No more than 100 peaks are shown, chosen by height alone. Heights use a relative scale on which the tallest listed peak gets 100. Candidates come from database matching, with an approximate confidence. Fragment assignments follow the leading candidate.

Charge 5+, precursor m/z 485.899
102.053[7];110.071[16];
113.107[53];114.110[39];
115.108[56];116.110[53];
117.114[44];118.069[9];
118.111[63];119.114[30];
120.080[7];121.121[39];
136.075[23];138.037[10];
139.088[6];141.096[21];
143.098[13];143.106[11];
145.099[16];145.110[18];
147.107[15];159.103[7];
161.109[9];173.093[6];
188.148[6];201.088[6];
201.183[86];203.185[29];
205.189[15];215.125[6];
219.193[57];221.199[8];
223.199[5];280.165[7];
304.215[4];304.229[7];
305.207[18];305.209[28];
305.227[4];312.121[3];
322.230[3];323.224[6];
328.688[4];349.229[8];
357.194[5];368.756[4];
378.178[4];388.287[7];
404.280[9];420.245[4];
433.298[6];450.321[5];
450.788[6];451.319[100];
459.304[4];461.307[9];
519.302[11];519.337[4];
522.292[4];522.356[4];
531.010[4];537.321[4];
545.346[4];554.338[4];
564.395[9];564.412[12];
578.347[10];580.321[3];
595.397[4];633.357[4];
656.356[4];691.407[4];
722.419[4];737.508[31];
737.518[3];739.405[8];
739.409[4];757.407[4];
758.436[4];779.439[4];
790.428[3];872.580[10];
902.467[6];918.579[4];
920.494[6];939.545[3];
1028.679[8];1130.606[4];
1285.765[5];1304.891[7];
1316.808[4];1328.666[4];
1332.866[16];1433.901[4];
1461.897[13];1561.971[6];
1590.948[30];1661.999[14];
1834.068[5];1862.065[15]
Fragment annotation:
ion	m/z
Imm-E	102.053
tag reporter	113.107
tag reporter	114.110
tag reporter	115.108
tag reporter	116.110
tag reporter	117.114
tag reporter	118.111
tag reporter	119.114
tag reporter	121.121
Imm-Y	136.075
tag ion	305.209
b2(2+)	450.788
y1	451.319
y2	564.395
b7(3+)	578.347
b1	737.508
a2	872.580
b3	1332.866
b4	1461.897
b5	1590.948
b6	1661.999
a8	1834.068
b8	1862.065
Best candidate: (+304.21)-K(+304.21)YK(+304.21)EEAAELK(+304.21)
P(correct): 0.99
Mods: an iTRAQ 8-plex tag on the N-terminus, an iTRAQ 8-plex tag on K1, an iTRAQ 8-plex tag on K3 and an iTRAQ 8-plex tag on K10
Formula: C82[13C]28H185N25[15N]4O30
Calculated monoisotopic mass: 2424.4663 Da
Intensity explained: 51%
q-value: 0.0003
Observed mass: 2424.459 Da
Stretches of unproven order: none

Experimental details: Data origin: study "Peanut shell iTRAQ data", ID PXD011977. The sample derives from Arachis hypogaea. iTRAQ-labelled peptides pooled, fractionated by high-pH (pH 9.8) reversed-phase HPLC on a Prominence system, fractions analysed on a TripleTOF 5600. The sample: run type: fraction series; material: shell; extract: high-pH reversed-phase peptide fraction; itraq channels: mixed treatment conditions. Proteins were proteolysed with trypsin. The instrument in this experiment was TripleTOF 5600.